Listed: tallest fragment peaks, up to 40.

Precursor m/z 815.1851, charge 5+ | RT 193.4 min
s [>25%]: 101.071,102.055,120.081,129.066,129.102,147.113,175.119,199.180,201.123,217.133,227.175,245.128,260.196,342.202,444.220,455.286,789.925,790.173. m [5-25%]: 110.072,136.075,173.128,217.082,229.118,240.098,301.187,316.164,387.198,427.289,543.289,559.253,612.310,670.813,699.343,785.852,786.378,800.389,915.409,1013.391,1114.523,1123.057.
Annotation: 444.220 (y(4)); 199.180 (a(2)); 342.202 (b(3)); 120.081 (imm. F); 217.133 (PF-CO internal); 101.071 (imm. Q); 102.055 (imm. E); 227.175 (b(2)); 175.119 (y(1)); 245.128 (PF internal); 201.123 (LD-CO internal); 455.286 (b(4)); 1123.057 (b(20)²⁺); 699.343 (y(7)-H3PO4); 387.198 (y(3)); 316.164 (PFA internal); 915.409 (y(9)-H3PO4); 800.389 (y(8)-H3PO4); 427.289 (a(4)); 559.253 (PFAQD internal); 543.289 (y(5)); 229.118 (LD internal); 612.310 (y(6)-H3PO4); 1013.391 (y(9)); 217.082 (SE internal)
Candidates:
* ILDILGETC[+57.0215]KSEPVKEESSELEQPFAQDTSS[+79.9663]VGPDR selected as M+1 - moderate, 75%
* ILDILGETC[+57.0215]KSEPVKEESSELEQPFAQDTS[+79.9663]SVGPDR selected as M+1 - very weak, 15%
Positional isomers that this scan does not fully resolve.
Precursor neutral mass: 4070.889 Da (M+1 peak)

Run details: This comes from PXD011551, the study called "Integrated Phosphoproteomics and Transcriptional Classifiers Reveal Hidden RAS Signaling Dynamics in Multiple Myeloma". The sample is from Homo sapiens. Sample details: health: multiple myeloma; strain: AMO-1; extract: phosphopeptide enrichment (Fe3+-IMAC). The protease here was trypsin. Acquisition: HCD on Q Exactive Plus.